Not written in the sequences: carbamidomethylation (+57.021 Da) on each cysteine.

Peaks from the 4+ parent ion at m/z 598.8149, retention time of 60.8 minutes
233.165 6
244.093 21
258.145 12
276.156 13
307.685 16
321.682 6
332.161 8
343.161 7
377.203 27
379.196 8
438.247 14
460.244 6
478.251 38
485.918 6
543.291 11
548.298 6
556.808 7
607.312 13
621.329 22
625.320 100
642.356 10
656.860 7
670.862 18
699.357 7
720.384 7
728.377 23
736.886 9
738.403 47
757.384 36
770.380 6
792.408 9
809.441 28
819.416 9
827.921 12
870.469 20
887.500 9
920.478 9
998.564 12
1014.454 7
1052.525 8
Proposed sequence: unknown
Observed mass: 2391.230 Da

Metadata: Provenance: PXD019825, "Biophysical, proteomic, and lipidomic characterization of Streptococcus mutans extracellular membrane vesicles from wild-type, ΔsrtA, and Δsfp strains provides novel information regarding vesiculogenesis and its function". Origin (species): Streptococcus mutans serotype C. Sample details: material: cytoplasmic membrane; medium: Terleckyj defined medium; genotype: wild type. Peptides were generated by digestion with trypsin. Measurements were performed with Q Exactive HF as the instrument.